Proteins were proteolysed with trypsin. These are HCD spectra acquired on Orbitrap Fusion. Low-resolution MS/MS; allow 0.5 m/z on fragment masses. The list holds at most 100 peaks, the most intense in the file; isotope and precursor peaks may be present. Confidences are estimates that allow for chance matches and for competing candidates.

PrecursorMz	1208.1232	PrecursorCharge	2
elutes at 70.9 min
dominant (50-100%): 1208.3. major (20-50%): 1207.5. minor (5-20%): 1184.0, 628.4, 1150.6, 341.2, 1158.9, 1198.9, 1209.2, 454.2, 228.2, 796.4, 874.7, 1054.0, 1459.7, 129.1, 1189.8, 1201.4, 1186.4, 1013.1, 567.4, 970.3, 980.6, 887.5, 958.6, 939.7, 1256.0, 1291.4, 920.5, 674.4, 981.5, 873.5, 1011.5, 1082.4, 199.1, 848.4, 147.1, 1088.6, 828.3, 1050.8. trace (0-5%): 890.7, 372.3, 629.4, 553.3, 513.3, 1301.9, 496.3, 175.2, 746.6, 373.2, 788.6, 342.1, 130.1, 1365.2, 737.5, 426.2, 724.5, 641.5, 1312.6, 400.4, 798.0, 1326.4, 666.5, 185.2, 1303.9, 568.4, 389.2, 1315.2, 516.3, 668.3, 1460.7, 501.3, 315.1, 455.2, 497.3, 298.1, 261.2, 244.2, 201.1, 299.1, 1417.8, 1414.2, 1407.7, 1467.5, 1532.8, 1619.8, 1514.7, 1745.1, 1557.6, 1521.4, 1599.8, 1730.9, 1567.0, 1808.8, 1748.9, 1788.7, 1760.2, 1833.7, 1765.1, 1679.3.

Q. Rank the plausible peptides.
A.
  KVTALDPAPVWSPEGYMALQNK [98%]

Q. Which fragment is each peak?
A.
* 129.1 = y1-H2O
* 147.1 = y1
* 228.2 = b2
* 244.2 = y2-NH3
* 261.2 = y2
* 389.2 = y3
* 400.4 = b4
* 496.3 = b5-NH3
* 513.3 = b5
* 628.4 = b6
* 629.4 = b6 isotope
* 746.6 = b14^2
* 796.4 = b8
* 1150.6 = y10
* 1198.9 = parent-H2O^2
* 1619.8 = y14

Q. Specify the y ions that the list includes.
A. y1, y2, y3, y10 and y14.